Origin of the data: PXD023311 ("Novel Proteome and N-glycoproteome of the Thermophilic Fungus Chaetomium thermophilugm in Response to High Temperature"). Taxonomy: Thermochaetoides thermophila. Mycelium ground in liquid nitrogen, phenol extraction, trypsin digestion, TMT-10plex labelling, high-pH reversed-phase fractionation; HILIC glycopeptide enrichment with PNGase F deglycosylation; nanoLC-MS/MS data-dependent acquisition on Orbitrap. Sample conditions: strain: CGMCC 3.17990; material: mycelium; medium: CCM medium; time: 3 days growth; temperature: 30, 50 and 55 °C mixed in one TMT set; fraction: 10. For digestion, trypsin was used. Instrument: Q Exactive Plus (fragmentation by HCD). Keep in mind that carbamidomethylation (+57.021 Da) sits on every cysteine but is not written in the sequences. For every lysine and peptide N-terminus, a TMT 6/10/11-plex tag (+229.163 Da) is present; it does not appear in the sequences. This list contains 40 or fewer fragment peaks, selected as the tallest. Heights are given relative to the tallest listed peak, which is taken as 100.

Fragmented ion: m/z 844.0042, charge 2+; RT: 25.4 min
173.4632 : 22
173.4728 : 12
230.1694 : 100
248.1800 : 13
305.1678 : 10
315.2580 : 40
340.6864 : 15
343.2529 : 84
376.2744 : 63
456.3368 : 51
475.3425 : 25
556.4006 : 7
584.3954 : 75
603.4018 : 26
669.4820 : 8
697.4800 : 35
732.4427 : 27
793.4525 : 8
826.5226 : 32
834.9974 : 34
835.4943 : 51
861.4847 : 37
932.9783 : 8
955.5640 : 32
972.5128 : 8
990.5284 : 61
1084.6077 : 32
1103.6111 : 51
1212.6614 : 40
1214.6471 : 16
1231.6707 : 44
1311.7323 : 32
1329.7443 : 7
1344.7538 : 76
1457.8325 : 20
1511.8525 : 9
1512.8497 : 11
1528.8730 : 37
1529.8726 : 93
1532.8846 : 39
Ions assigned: tag ion 230.1694 | a1 315.2580 | b1 343.2529 | y1 376.2744 | b2 456.3368 | y2 475.3425 | a3 556.4006 | b3 584.3954 | y3 603.4018 | a4 669.4820 | b4 697.4800 | y4 732.4427 | b5 826.5226 | p-H2O++ 834.9974 | p-NH3++ 835.4943 | y5 861.4847 | b6 955.5640 | y6-H2O 972.5128 | y6 990.5284 | b7 1084.6077 | y7 1103.6111 | b8 1212.6614 | y8-NH3 1214.6471 | y8 1231.6707 | b9 1311.7323 | y9 1344.7538
Ranked matches:
  ILQIEEEQVK (prob. 0.99)
Mods: only the fixed ones | Molecular formula: C70[13C]8H133N15[15N]2O23 | Calculated monoisotopic mass: 1685.9969 Da | Share of listed intensity explained: 78% | Bonds covered: 9 of 9 | Protein match: T-complex protein 1 subunit gamma (CTHT_0002430, G0RZC0) | Protein positions: 289-298 | Neutral mass: 1685.994 Da | Residues the ladder does not order: none